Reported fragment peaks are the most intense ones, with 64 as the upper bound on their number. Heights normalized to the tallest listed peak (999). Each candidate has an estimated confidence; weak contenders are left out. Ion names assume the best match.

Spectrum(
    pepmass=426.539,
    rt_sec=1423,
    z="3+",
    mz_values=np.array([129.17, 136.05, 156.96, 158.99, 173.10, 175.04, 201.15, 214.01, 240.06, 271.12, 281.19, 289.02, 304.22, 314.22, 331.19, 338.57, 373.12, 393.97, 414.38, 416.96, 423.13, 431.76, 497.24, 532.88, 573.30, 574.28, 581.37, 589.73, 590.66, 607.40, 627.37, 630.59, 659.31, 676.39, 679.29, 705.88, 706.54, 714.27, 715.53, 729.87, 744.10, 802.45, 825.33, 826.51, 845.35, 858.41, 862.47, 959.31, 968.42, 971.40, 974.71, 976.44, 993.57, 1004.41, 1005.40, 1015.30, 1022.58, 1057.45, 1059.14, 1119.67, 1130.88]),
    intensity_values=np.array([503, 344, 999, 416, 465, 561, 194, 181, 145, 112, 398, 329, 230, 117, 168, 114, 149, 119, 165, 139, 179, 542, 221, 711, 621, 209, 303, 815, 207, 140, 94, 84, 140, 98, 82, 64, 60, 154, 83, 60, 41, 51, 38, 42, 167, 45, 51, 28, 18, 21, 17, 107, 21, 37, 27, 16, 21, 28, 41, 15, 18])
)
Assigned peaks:
156.96: y1-18
158.99: immonium W
175.04: y1
214.01: b2
281.19: y4^2+
314.22: y2-17
331.19: y2
338.57: y5^2+
431.76: y6^2+
497.24: y7^2+
532.88: y8^2+
589.73: y9^2+
659.31: y5-17
676.39: y5
845.35: y6-17
862.47: y6
976.44: y7-17
993.57: y7
Match: VNAMWDTERR [99%]
PTMs: none
Theoretical neutral mass: 1276.5983 Da
Matched intensity: 50%
Protein's organism: Mus musculus

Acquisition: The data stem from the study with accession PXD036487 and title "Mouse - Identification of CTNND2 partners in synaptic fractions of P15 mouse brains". Species sampled: Mus musculus. Sample details: strain: Swiss; material: brain synaptic membrane fraction; time: postnatal day 15. Digestion of the proteins employed trypsin. Spectra were recorded on Orbitrap Fusion using HCD fragmentation. Expect fragment mass errors of up to 0.5 m/z.